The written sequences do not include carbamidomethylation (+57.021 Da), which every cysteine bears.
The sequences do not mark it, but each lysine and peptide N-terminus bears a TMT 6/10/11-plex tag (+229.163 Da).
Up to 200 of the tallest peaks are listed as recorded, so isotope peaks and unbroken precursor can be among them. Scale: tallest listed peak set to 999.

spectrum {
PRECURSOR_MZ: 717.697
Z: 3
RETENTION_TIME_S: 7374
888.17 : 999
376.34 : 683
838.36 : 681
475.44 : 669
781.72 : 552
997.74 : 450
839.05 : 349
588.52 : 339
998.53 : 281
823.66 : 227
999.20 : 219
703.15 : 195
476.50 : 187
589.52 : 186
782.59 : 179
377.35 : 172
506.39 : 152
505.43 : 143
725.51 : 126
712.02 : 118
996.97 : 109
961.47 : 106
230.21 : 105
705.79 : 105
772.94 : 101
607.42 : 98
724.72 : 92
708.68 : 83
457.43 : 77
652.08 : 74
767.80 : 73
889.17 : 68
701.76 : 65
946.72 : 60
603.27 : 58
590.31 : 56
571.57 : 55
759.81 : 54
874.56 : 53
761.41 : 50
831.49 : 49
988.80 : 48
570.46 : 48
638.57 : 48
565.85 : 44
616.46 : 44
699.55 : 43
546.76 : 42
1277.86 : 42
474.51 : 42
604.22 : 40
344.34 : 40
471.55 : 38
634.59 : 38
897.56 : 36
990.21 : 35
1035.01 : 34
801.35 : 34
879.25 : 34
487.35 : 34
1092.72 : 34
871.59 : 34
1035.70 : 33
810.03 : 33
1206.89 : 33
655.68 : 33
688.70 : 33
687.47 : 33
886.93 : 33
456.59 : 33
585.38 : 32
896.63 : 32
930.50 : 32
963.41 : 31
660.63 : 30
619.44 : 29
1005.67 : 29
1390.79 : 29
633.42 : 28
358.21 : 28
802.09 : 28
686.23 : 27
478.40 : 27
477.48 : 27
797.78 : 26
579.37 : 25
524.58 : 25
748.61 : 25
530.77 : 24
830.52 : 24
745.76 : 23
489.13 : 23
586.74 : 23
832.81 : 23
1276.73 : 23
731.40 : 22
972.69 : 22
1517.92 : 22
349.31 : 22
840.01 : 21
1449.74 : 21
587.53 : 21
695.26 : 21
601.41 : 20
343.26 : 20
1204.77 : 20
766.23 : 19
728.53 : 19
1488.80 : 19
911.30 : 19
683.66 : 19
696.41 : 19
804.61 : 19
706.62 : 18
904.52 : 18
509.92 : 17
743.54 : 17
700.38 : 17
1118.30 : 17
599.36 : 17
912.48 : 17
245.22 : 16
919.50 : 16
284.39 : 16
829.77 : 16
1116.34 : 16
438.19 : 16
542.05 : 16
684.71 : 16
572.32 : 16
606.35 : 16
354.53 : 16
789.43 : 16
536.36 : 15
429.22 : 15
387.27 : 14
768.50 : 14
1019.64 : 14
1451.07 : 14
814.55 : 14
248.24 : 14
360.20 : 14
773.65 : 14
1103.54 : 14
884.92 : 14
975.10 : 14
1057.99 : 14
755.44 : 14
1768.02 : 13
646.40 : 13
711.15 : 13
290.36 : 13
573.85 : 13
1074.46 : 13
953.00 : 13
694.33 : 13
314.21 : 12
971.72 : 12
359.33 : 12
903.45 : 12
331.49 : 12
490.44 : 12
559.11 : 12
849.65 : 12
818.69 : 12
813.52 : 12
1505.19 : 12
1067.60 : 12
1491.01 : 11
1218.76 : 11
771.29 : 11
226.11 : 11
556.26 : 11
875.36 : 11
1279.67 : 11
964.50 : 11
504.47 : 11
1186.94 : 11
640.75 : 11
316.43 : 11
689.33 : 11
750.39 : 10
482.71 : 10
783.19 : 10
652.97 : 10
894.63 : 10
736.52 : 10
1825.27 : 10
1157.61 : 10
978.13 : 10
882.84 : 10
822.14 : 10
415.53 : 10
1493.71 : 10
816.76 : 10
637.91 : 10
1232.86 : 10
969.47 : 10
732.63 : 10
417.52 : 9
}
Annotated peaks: none made
Potential peptides: not identified
Observed mass: 2150.069 Da

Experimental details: Sample from Mus musculus. Recorded for this sample: strain: Diversity Outbred; material: heart; mixed in run: 10 mice of ages 6, 12 and 18 months, both sexes. Enzymatic digestion was performed using trypsin. Instrument: Orbitrap Fusion, CID. The fragment scans are low resolution (about ±0.5 m/z).